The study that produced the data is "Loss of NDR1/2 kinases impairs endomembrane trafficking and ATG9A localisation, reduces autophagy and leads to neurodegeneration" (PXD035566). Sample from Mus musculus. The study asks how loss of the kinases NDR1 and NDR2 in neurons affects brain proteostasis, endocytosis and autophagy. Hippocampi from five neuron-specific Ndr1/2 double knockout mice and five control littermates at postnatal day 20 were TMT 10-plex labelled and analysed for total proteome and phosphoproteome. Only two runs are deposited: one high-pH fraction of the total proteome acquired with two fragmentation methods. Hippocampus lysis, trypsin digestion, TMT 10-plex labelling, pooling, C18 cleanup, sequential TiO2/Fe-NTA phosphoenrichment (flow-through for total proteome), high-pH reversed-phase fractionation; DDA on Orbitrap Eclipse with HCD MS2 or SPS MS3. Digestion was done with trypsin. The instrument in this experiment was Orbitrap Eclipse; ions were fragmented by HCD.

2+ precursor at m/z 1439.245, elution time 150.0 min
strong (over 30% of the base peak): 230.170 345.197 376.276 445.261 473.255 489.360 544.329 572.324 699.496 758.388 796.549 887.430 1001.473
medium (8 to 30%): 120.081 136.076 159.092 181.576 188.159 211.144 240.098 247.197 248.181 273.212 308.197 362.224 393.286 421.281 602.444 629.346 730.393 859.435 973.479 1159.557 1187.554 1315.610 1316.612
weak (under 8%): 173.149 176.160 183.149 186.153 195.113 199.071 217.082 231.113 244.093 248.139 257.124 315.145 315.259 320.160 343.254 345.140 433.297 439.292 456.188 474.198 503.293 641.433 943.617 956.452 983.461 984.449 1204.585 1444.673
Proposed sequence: (+229.16)-DQVGEENWQQFSEQFPPLLK(+229.16)
Assignment confidence: 0.99
Mods: a TMT 6/10/11-plex tag on the N-terminus and a TMT 6/10/11-plex tag on K20 | Molecular formula: C126[13C]8H199N29[15N]2O39 | Calculated monoisotopic mass: 2876.4751 Da | Explained intensity: 83% | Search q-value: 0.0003 | From protein: Transportin-2 (Tnpo2, Q99LG2) | Protein positions: 859-878 | Order not fixed by the main ion series: Q10-Q14
Fragment ions: 120.081 immonium F, 159.092 immonium W, 183.149 internal PL-CO, 195.113 internal PP, 199.071 internal SE-H2O, 211.144 internal PL, 217.082 internal SE, 230.170 whole tag, 244.093 internal EN, 257.124 internal QQ, 308.197 internal PPL, 315.145 internal WQ, 345.140 internal SEQ, 345.197 b1, 376.276 y1, 421.281 internal PPLL, 445.261 a2, 473.255 b2, 489.360 y2, 544.329 a3, 572.324 b3, 602.444 y3, 629.346 b4, 699.496 y4, 730.393 a5, 758.388 b5, 796.549 y5, 859.435 a6, 887.430 b6, 943.617 y6, 973.479 a7, 983.461 b7-H2O, 984.449 b7-NH3, 1001.473 b7, 1159.557 a8, 1187.554 b8, 1315.610 b9, 1316.612 b9 13C